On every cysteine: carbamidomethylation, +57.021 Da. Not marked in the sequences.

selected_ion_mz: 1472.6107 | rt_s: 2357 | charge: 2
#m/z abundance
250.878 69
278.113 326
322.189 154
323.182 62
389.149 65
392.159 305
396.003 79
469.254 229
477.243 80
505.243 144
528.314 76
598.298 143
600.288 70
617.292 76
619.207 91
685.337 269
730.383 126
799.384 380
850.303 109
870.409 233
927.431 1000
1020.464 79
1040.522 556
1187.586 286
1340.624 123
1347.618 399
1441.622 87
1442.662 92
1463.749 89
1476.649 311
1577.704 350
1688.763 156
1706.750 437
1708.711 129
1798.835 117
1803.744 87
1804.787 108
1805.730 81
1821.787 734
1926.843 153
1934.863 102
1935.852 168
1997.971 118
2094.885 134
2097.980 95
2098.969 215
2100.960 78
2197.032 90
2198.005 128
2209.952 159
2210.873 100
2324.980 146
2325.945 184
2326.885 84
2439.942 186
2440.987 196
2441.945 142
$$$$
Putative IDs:
1) YNNLDDDCIDETECFLGANSEFFR [99%]
PTMs: only the fixed ones; Molecular formula: C125H178N32O47S2; Calculated monoisotopic mass: 2943.1964 Da; Error: +3.6 ppm; Intensity explained: 70%; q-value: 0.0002; Measured neutral mass: 2943.207 Da; Order not fixed by the main ion series: Y1-N2, F23-R24
Assignments:
b(2)+ 278.113
y(2)+ 322.189
internal DCI 389.149
b(3)+ 392.159
y(3)+ 469.254
a(4)+ 477.243
b(4)+ 505.243
y(4)+ 598.298
y(5)+ 685.337
y(6)+ 799.384
y(7)+ 870.409
y(8)+ 927.431
y(9)+ 1040.522
y(10)+ 1187.586
y(11)+ 1347.618
y(12)+ 1476.649
y(13)+ 1577.704
y(14)-H2O+ 1688.763
y(14)+ 1706.750
y(15)-H2O+ 1803.744
y(15)+ 1821.787
y(16)+ 1934.863
y(16)+ isotope 1935.852
y(17)+ 2094.885
y(18)+ 2209.952
y(19)+ 2324.980
y(20)+ 2439.942

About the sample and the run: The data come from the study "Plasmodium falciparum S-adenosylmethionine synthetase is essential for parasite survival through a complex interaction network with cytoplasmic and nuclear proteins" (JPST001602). Conditions of this sample: organism: Plasmodium falciparum; strain: NF54; extract: streptavidin pull-down of biotinylated proteins; method: nanoLC-MS/MS Orbitrap Exploris 480 DDA positive mode. The enzyme used for digestion was trypsin. Fragmented by HCD.